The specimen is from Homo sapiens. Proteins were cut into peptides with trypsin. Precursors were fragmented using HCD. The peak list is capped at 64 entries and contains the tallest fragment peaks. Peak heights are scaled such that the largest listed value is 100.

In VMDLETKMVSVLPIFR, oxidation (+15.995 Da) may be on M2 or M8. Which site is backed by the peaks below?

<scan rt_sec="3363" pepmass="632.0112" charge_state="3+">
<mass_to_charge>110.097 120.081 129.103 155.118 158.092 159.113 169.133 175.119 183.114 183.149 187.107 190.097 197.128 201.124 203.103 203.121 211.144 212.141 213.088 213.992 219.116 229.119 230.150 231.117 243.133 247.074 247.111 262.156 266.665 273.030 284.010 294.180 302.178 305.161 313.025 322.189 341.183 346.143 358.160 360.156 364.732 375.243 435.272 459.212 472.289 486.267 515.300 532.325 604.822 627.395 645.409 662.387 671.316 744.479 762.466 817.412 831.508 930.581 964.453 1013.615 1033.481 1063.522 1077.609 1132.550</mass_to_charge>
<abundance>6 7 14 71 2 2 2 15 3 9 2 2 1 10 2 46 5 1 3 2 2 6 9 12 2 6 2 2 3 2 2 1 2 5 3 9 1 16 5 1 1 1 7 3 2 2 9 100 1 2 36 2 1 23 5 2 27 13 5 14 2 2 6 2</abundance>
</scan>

The peptide is VMDLETKM[Oxidation]VSVLPIFR; the site is M8. Placement on M8 fits b2+ at 231.117, b3+ at 346.143 and y9+ at 1077.609; placement on M2 does not.

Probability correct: 0.99
Marked peaks: 532.33 (y4+); 203.12 (a2+); 645.41 (y5+); 831.51 (y7+); 744.48 (y6+); 346.14 (b3+); 175.12 (y1+); 1013.62 (y9-CH4SO+); 930.58 (y8+); 231.12 (b2+); 201.12 (int. DL-CO); 322.19 (y2+); 230.15 (int. TK); 183.15 (int. LP-CO); 515.30 (y4-NH3+); 435.27 (y3+); 120.08 (imm F); 229.12 (int. DL); 247.07 (int. MD); 1077.61 (y9+); 305.16 (y2-NH3+); 358.16 (int. DLE); 211.14 (int. LP); 964.45 (b8+); 266.67 (y4++); 459.21 (int. DLET); 247.11 (int. M[Oxidation]V); 219.12 (int. M[Oxidation]V-CO); 158.09 (y1-NH3+); 243.13 (int. LE); 1132.55 (b10-H2O+); 159.11 (int. VS-CO); 187.11 (int. VS); 1063.52 (b9+); 817.41 (b7+); 671.32 (b6-H2O+); 212.14 (int. TK-H2O)